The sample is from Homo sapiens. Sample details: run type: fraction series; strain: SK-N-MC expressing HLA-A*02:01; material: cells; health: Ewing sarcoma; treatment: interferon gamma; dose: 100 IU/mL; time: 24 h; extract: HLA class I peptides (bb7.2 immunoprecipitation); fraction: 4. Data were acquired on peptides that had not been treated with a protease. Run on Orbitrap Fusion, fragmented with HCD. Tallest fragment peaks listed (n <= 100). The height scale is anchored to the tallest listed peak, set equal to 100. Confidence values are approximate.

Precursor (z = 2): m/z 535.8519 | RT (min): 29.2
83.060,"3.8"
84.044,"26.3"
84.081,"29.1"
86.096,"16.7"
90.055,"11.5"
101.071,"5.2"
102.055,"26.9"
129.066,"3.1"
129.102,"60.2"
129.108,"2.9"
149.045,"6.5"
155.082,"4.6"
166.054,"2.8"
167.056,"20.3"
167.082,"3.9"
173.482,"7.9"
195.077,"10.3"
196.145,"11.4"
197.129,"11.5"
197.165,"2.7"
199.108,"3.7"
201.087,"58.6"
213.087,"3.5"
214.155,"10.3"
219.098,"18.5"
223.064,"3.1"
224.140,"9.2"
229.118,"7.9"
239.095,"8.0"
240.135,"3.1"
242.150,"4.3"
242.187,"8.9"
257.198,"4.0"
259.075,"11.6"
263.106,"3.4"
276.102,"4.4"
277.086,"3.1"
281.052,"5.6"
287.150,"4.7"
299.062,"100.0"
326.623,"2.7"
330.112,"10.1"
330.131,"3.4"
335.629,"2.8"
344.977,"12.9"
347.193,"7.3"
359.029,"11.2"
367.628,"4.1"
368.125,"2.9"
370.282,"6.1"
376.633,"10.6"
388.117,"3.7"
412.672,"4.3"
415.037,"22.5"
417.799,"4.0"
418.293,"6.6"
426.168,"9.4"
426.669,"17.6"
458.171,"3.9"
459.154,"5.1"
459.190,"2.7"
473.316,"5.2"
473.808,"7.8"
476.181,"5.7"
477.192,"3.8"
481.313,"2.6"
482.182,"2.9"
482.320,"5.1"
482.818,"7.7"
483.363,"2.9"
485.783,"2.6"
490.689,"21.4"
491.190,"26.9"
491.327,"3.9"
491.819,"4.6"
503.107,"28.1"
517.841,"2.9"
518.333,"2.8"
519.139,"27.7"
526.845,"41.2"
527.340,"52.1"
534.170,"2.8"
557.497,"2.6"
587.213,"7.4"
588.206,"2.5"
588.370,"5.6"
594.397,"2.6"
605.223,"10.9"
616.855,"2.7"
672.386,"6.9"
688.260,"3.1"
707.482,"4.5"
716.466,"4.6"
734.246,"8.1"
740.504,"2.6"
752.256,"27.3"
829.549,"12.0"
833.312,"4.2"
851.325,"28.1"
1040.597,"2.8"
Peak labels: 90.055 is y1, 219.098 is y2, 347.193 is y3, 588.370 is y5, 716.466 is y6, 829.549 is y7, 242.150 is b2, 491.327 is b8 2+, 201.087 is y2-H2O, 224.140 is b2-H2O, 594.397 is b5-NH3, 707.482 is b6-NH3, 417.799 is b7-H2O 2+, 418.293 is b7-NH3 2+, 482.320 is b8-H2O 2+, 482.818 is b8-NH3 2+, 101.071 is a1, 214.155 is a2, 526.845 is precursor-H2O 2+, 527.340 is precursor-NH3 2+, 370.282 is LKK internal, 483.363 is LLKK internal, 84.044 is E-H2O immonium, 84.081 is K-NH3 immonium, 86.096 is L/I immonium, 102.055 is E immonium
Candidates:
1) QLLKKIKEA (99%)
Modified residues: none
Theoretical neutral mass: 1069.6859 Da
Share of listed intensity explained: 35%
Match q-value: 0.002
Residues the ladder does not order: Q1-L2, K5-I6